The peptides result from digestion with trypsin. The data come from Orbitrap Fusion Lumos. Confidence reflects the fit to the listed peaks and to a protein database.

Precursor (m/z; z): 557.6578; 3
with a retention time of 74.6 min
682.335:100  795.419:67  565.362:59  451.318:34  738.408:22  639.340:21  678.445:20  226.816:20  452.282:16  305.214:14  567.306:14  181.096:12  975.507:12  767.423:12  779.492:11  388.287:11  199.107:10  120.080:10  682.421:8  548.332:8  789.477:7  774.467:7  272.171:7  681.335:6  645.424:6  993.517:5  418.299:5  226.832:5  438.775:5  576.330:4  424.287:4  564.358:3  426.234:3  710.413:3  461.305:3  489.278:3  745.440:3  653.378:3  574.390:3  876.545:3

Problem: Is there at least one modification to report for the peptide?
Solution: Yes. Reportable: a TMTpro tag on the N-terminus, deamidation on N2 and a TMTpro tag on K9.

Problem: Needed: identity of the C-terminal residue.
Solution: K, that is, lysine.

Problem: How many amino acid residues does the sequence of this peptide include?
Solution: 9 residues in total.

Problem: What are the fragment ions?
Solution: 451.318: y1 +K[TMTpro] | 565.362: y2 +N | 678.445: y3 +L | 779.492: y4 +T | 876.545: y5 +P | 438.775: y5(2+) | 452.282: b1 +[TMTpro]-F | 567.306: b2 +N[Deamidated] | 682.335: b3 +D | 795.419: b4 +L | 993.517: b6 +PT | 548.332: y2-NH3 | 975.507: b6-H2O | 424.287: a1 | 767.423: a4 | 181.096: int(PT-H2O) | 199.107: int(PT) | 426.234: int(PTLN) | 120.080: immonium F | 305.214: whole tag

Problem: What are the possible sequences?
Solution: [TMTpro]-FN[Deamidated]DLPTLNK[TMTpro], very strong

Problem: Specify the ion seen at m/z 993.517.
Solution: The peak at m/z 993.517 is b6: the first 6 residues (FNDLPT), charge 1+.